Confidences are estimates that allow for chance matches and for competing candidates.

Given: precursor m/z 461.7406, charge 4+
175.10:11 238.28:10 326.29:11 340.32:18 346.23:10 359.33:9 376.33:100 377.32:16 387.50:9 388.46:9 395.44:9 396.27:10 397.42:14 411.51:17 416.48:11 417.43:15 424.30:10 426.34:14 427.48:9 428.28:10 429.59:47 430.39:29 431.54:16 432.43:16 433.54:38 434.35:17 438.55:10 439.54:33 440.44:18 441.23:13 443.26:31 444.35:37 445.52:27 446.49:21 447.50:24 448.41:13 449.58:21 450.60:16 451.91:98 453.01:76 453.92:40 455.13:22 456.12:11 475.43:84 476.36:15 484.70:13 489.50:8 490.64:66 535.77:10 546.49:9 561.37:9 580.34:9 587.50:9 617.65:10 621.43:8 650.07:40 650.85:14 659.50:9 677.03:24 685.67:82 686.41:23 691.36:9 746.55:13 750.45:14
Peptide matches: {"HHAAYVNNYNNAVK(tmt)": "99%"}
Modified residues: a TMT 6/10/11-plex tag on K14
Elemental formula: C79[13C]4H123N24[15N]O23
Calculated mass: 1842.9328 Da
Precursor error: +0.3 ppm
Intensity explained: 30%
Bonds covered: 8 of 13
Protein: Superoxide dismutase [Fe] (sodB, P18655)
Position in protein: 31-44
Observed mass: 1842.933 Da
Fragment annotation:
175.10 11 ?
238.28 10 ?
326.29 11 ?
340.32 18 b6++
346.23 10 b3+
359.33 9 ?
376.33 100 y1+
377.32 16 y1+ isotope
387.50 9 ?
388.46 9 ?
395.44 9 ?
396.27 10 ?
397.42 14 b7++
411.51 17 ?
416.48 11 ?
417.43 15 ?
424.30 10 ?
426.34 14 ?
427.48 9 ?
428.28 10 ?
429.59 47 ?
430.39 29 ?
431.54 16 ?
432.43 16 ?
433.54 38 b11+++
434.35 17 ?
438.55 10 ?
439.54 33 ?
440.44 18 ?
441.23 13 ?
443.26 31 ?
444.35 37 ?
445.52 27 ?
446.49 21 ?
447.50 24 ?
448.41 13 ?
449.58 21 ?
450.60 16 ?
451.91 98 ?
453.01 76 ?
453.92 40 ?
455.13 22 ?
456.12 11 ?
475.43 84 y2+
476.36 15 y2+ isotope
484.70 13 ?
489.50 8 ?
490.64 66 ?
535.77 10 b9++
546.49 9 y3+
561.37 9 ?
580.34 9 b5+
587.50 9 ?
617.65 10 ?
621.43 8 ?
650.07 40 b11++
650.85 14 ?
659.50 9 ?
677.03 24 ?
685.67 82 b12++
686.41 23 ?
691.36 9 ?
746.55 13 ?
750.45 14 ?

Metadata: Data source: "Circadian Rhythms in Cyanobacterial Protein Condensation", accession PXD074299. Sample species: Synechococcus elongatus PCC 7942 = FACHB-805. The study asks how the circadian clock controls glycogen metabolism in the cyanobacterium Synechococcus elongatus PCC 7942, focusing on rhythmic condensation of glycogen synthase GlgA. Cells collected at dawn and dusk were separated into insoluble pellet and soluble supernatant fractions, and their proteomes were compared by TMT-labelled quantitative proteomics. Conditions of this sample: strain: PCC 7942; time: dawn; extract: insoluble pellet fraction. The proteins had been digested by trypsin. Instrument: Orbitrap Fusion Lumos, CID. Fragments were measured at unit resolution, so match them within 0.5 m/z.